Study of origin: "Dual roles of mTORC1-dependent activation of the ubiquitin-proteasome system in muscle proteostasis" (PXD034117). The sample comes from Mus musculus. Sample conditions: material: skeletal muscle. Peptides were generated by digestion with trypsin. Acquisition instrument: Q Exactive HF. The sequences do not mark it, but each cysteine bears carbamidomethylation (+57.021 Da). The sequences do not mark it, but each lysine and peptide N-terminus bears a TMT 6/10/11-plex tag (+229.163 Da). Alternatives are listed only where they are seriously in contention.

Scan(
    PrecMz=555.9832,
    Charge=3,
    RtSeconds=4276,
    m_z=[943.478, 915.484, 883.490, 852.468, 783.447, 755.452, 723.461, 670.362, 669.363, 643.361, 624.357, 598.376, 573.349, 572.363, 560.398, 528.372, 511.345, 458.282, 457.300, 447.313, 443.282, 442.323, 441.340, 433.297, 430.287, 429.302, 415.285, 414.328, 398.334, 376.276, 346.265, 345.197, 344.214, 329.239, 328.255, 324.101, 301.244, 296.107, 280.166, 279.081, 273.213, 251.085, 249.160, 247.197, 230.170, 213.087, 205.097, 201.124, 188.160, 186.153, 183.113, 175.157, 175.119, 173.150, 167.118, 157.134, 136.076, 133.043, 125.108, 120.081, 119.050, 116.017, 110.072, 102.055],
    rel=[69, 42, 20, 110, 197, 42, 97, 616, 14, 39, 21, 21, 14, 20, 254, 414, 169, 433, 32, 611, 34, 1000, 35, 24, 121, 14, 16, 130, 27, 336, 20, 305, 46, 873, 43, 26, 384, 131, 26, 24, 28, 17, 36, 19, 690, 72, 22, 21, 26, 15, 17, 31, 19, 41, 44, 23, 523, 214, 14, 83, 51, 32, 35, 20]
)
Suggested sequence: DLPDLCYLAK [0.99]
Formula: C70[13C]8H126N14[15N]2O21S
Monoisotopic mass: 1664.9213 Da
Mass error: +3.9 ppm
Intensity explained: 54%
Cleavages seen: 8 of 9
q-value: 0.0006
Organism: Mus musculus
Residues whose order the peaks leave open: P3-D4
Peak annotations: 133.04 is Imm-C(cam), 136.08 is Imm-Y, 213.09 is internal PD, 230.17 is whole tag, 296.11 is internal CY-CO, 324.10 is internal CY, 345.20 is b1+, 376.28 is y1+, 429.30 is y2-H2O+, 430.29 is a2+, 447.31 is y2+, 458.28 is b2+, 560.40 is y3+, 670.36 is b4+, 723.46 is y4+, 755.45 is a5+, 783.45 is b5+, 883.49 is y5+, 915.48 is a6+, 943.48 is b6+